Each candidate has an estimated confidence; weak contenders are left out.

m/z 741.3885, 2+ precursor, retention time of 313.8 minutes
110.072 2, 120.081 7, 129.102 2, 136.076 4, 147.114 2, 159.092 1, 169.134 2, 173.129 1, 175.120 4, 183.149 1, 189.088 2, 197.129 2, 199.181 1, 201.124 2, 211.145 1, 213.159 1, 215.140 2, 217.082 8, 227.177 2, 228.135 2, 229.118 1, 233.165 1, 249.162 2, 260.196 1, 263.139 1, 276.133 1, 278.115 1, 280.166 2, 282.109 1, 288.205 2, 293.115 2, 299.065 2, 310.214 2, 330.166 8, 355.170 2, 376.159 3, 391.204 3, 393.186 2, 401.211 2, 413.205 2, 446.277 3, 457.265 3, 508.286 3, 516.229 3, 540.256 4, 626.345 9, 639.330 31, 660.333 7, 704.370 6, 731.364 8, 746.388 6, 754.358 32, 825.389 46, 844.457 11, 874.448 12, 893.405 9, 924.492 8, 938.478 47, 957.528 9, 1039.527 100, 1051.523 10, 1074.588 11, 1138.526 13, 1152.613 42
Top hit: SELLTLADVFW(+31.99)R 90%
PTMs: dioxidation on W11
Mass error: +4.2 ppm
Intensity explained: 68%
Cleavages seen: 10 of 11
Protein: Uncharacterized protein (BN1205_075480, V4ZEE5)
Protein positions: 2683-2694
Organism: Toxoplasma gondii
Order not fixed by the main ion series: S1-E2
Annotation: 175.120: y1 +R | 393.186: y2 +W(+31.99) | 540.256: y3 +F | 639.330: y4 +V | 754.358: y5 +D | 825.389: y6 +A | 413.205: y6(2+) | 938.478: y7 +L | 1039.527: y8 +T | 1152.613: y9 +L | 217.082: b2 +SE | 330.166: b3 +L | 376.159: y2-NH3 | 924.492: b9-H2O | 189.088: a2 | 197.129: internal-LT-H2O | 199.181: internal-LL-CO | 215.140: internal-LT | 227.177: internal-LL | 457.265: internal-ELLT | 120.081: immonium F | 159.092: immonium W

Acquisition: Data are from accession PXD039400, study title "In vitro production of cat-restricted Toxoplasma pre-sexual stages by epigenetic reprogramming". The study covers Homo sapiens and Toxoplasma gondii RH. Sample details: strain: RH AP2XII-1 mAID / AP2XI-2 mAID; material: infected human foreskin fibroblast cells; genotype: AP2XII-1 and AP2XI-2 conditional double knockdown (auxin-inducible degron); treatment: indole-3-acetic acid (AP2 depletion); time: 48 h; medium: DMEM with 10% fetal bovine serum. The digestion used trypsin. Instrument | Q Exactive HF.